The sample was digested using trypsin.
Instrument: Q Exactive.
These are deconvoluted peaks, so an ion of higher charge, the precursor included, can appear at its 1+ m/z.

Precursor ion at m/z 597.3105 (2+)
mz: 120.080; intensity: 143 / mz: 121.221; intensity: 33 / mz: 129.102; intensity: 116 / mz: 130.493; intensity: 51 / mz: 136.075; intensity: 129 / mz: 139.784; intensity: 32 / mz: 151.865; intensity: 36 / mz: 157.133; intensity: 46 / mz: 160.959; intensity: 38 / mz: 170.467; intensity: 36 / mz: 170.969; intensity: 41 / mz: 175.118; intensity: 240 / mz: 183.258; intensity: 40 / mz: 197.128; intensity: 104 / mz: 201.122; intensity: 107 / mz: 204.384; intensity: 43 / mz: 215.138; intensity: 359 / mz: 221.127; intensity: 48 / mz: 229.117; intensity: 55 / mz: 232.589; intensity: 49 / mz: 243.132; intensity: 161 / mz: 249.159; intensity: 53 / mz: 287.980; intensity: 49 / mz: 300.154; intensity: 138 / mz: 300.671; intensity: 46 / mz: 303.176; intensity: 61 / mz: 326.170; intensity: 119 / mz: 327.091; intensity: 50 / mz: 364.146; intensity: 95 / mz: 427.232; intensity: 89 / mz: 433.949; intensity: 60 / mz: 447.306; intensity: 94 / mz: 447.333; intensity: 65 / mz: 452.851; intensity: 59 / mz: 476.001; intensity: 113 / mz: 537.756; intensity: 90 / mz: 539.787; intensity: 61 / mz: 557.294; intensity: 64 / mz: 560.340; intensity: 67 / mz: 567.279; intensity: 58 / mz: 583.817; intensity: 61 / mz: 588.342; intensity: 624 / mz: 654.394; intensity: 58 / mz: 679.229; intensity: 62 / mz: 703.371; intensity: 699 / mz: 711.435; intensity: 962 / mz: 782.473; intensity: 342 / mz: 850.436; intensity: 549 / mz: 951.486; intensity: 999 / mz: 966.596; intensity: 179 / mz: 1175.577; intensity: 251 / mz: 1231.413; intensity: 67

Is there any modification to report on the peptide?
Negative.

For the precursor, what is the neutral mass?
Mass (neutral) 1192.606 Da, computed as (m/z − 1.00728) × 2.

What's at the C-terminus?
Arginine, R.

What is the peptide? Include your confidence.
{"ELTFDSVVQR": "confident"}

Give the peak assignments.
175.118	y1
303.176	y2
588.342	y5
703.371	y6
850.436	y7
951.486	y8
243.132	b2
326.170	b3-H2O
215.138	a2
364.146	int(TFD)
120.080	imm(F)

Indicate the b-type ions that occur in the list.
b2.

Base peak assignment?
m/z 951.486 is due to y8, that is, the last 8 residues (TFDSVVQR), charge 1+.

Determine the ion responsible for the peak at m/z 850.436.
The annotation at m/z 850.436 is y7, which stands for the last 7 residues (FDSVVQR), charge 1+.

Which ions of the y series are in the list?
y1, y2, y5, y6, y7 and y8.